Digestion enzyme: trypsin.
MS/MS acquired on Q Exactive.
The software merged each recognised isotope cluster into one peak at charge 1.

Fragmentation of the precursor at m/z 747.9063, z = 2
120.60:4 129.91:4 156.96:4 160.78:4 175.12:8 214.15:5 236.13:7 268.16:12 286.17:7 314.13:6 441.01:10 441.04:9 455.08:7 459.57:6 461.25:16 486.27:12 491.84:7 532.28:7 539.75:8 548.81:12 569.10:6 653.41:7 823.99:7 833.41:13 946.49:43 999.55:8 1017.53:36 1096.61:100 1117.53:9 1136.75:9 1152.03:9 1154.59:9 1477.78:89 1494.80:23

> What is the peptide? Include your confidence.
QIVHALFAEVPDR - very strong, 99%

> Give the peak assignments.
175.12,y1 +R
486.27,y4 +VPD
833.41,y7 +FAE
946.49,y8 +L
1017.53,y9 +A
1154.59,y10 +H
461.25,b4-NH3
532.28,b5-NH3
214.15,a2
1494.80,p

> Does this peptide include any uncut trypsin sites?
No missed sites.

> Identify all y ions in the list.
y1, y4, y7, y8, y9 and y10.